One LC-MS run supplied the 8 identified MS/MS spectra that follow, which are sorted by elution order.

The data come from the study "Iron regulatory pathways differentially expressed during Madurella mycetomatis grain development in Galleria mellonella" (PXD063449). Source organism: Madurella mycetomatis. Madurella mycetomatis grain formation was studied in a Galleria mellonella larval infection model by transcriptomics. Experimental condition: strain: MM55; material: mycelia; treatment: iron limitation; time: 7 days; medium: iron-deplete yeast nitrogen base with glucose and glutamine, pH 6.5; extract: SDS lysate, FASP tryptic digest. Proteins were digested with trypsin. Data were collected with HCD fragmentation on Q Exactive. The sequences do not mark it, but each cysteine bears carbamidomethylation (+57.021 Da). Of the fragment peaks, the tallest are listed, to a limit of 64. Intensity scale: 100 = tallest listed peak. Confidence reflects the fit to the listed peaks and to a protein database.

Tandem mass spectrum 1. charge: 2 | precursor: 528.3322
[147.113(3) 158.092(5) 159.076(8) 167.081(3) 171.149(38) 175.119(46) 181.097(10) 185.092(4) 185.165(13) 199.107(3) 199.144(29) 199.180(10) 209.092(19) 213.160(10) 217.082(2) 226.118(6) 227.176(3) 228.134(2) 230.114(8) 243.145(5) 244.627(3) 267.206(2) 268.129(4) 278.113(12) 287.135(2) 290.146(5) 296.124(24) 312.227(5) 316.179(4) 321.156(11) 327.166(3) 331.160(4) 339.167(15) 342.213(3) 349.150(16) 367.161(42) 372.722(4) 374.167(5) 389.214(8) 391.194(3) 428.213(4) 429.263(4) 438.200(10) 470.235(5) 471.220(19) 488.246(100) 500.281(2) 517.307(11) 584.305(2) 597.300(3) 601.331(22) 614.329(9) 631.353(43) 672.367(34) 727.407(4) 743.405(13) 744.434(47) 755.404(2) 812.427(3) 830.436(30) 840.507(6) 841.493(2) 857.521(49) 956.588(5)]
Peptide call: VVIINKVDR, confident
Cleavages seen: 8 of 8
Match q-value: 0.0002
Neutral mass: 1054.650 Da
Peak identities:
175.119,y(1)
290.146,y(2)
389.214,y(3)
517.307,y(4)
631.353,y(5)
316.179,y(5)++
744.434,y(6)
372.722,y(6)++
857.521,y(7)
429.263,y(7)++
956.588,y(8)
199.144,b(2)
312.227,b(3)
158.092,y(1)-NH3
500.281,y(4)-NH3
614.329,y(5)-NH3
727.407,y(6)-NH3
171.149,a(2)
342.213,NKV internal

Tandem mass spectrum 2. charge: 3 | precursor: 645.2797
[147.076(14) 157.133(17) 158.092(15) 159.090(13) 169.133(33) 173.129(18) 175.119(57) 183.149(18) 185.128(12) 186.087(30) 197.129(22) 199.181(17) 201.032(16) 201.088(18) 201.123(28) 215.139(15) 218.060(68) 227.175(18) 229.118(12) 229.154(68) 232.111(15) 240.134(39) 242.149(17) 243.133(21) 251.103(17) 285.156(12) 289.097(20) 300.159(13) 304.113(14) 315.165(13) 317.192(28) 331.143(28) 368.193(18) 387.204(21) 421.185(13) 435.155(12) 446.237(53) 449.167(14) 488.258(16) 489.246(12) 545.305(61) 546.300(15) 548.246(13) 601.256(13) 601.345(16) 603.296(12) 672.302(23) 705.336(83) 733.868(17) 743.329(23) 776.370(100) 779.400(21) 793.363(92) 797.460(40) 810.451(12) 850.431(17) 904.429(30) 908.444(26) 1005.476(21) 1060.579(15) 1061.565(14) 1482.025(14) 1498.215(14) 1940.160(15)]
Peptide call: GCLMTSDYTQACVEAAR at M+1, confident
Cleavages seen: 10 of 16
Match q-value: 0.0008
Neutral mass: 1932.817 Da (M+1 peak)
Peak identities:
175.119,y(1)
317.192,y(3)
446.237,y(4)
545.305,y(5)
705.336,y(6)
776.370,y(7)
904.429,y(8)
1005.476,y(9)
218.060,b(2)
331.143,b(3)
158.092,y(1)-NH3
304.113,TSD internal
435.155,MTSD internal

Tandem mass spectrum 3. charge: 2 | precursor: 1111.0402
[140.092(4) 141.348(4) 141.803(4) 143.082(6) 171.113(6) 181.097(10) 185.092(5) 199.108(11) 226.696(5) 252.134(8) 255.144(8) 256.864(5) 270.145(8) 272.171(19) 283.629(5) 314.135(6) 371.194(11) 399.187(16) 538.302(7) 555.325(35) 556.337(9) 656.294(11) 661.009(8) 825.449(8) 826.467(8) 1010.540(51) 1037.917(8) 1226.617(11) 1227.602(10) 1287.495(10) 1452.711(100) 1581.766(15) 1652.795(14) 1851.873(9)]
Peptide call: AAIDPTAEPETDGQGNVPSVPR, probable
Cleavages seen: 10 of 21
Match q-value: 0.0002
Neutral mass: 2220.066 Da
Peak identities:
272.171,y(2)
555.325,y(5)
825.449,y(8)
1010.540,y(10)
1226.617,y(12)
1452.711,y(14)
1581.766,y(15)
1652.795,y(16)
143.082,b(2)
371.194,b(4)
255.144,y(2)-NH3
538.302,y(5)-NH3
171.113,PT-CO internal
181.097,PT-H2O internal
185.092,PS internal
199.108,PT internal
252.134,PTA-H2O internal
270.145,PTA internal
314.135,DPT internal
399.187,PTAE internal

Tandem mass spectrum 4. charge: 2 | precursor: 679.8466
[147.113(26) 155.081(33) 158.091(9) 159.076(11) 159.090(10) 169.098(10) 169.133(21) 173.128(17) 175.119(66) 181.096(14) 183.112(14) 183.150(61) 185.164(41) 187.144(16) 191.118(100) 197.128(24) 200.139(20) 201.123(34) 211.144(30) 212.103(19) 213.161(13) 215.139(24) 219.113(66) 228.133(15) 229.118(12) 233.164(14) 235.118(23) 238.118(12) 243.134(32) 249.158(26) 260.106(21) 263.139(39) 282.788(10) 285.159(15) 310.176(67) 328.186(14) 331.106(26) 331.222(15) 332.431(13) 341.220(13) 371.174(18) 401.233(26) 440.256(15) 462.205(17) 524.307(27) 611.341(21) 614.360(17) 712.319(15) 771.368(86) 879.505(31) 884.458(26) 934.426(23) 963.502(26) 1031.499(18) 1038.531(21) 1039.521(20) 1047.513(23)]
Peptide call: FATGPICSTIYK at M+1, confident
Cleavages seen: 8 of 11
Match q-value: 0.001
Neutral mass: 1357.679 Da (M+1 peak)
Peak identities:
147.113,y(1)
310.176,y(2)
524.307,y(4)
611.341,y(5)
771.368,y(6)
884.458,y(7)
1038.531,y(9)
219.113,b(2)
963.502,y(8)-H2O
191.118,a(2)
371.174,PIC internal
462.205,ICST internal

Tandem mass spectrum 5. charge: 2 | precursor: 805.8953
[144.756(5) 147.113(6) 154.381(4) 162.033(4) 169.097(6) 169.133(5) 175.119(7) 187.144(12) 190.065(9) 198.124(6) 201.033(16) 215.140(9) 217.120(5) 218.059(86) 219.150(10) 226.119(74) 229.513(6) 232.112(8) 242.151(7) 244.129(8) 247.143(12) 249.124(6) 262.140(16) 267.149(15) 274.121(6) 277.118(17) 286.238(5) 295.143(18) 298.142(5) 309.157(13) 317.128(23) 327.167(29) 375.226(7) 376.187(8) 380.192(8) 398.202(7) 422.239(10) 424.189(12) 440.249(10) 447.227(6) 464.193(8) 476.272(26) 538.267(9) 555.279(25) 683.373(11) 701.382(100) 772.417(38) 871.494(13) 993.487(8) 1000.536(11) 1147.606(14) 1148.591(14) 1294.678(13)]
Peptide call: GCVFFEVAPQTLDK, confident
Cleavages seen: 11 of 13
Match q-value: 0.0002
Neutral mass: 1609.776 Da
Peak identities:
147.113,y(1)
262.140,y(2)
375.226,y(3)
476.272,y(4)
701.382,y(6)
772.417,y(7)
871.494,y(8)
1000.536,y(9)
1147.606,y(10)
1294.678,y(11)
218.059,b(2)
317.128,b(3)
464.193,b(4)
244.129,y(2)-H2O
683.373,y(6)-H2O
190.065,a(2)
169.097,AP internal
187.144,TL-CO internal
198.124,PQ-CO internal
215.140,TL internal
219.150,VF-CO internal
226.119,PQ internal
247.143,VF internal
249.124,FE-CO internal
267.149,FF-CO internal
277.118,FE internal
295.143,FF internal
309.157,PQT-H2O internal
327.167,PQT internal
376.187,FEV internal
398.202,APQT internal
424.189,FFE internal
440.249,PQTL internal
447.227,FEVA internal
555.279,PQTLD internal

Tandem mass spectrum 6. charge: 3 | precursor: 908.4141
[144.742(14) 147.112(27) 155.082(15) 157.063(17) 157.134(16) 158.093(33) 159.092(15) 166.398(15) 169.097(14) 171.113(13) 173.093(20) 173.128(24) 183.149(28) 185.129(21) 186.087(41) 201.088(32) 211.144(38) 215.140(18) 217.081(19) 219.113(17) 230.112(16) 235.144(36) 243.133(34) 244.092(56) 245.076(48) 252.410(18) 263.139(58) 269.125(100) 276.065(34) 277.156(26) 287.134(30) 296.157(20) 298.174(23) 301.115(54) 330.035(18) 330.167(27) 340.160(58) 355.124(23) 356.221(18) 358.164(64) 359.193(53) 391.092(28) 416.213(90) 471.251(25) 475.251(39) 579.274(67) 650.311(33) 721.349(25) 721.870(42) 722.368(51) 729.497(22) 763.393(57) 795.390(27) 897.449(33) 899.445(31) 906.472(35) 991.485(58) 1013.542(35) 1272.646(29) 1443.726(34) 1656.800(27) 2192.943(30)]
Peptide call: NATAIAELCDDEFEEHILAYGPDK at M+2, probable
Cleavages seen: 10 of 23
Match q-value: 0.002
Neutral mass: 2722.220 Da (M+2 peak)
Peak identities:
147.112,y(1)
359.193,y(3)
416.213,y(4)
579.274,y(5)
650.311,y(6)
763.393,y(7)
1013.542,y(9)
186.087,b(2)
287.134,b(3)
471.251,b(5)
269.125,b(3)-H2O
340.160,b(4)-H2O
158.093,a(2)
391.092,CDD internal

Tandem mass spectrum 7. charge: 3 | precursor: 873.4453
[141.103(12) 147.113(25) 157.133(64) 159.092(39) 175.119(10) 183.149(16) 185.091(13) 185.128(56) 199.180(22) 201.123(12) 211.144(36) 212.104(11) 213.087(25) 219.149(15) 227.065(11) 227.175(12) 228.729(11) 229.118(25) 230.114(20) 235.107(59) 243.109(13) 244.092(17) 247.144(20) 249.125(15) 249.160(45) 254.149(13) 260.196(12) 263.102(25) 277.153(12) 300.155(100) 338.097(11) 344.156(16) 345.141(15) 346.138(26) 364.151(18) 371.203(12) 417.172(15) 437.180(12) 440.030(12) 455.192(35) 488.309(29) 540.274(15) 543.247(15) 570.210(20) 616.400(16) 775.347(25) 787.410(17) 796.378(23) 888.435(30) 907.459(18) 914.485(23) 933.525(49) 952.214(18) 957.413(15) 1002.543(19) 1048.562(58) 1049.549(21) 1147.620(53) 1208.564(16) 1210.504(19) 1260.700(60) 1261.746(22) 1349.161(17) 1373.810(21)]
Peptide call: ALDFTQDPDGGQLLVDSETKDLLK, confident
Cleavages seen: 12 of 23
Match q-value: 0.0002
Neutral mass: 2617.314 Da
Peak identities:
147.113,y(1)
260.196,y(2)
488.309,y(4)
616.400,y(5)
933.525,y(8)
1048.562,y(9)
1147.620,y(10)
1260.700,y(11)
1373.810,y(12)
914.485,y(17)++
185.128,b(2)
300.155,b(3)
157.133,a(2)
243.109,GGQ internal
345.141,TQD internal
346.138,DFT-H2O internal
364.151,DFT internal
455.192,PDGGQ internal

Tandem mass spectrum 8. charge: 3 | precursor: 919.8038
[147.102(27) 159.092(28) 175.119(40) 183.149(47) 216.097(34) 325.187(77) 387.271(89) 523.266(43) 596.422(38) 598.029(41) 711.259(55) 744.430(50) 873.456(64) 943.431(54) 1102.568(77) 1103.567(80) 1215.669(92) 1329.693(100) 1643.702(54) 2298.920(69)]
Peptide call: GWTGLTDVNTGNPLNLTQEELDLVR at M+2, probable
Cleavages seen: 7 of 24
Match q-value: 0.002
Neutral mass: 2756.390 Da (M+2 peak)
Peak identities:
175.119,y(1)
387.271,y(3)
744.430,y(6)
873.456,y(7)
1102.568,y(9)
1215.669,y(10)
1329.693,y(11)
216.097,NT internal
325.187,NPL internal
159.092,Imm-W
1103.567,y(9) iso1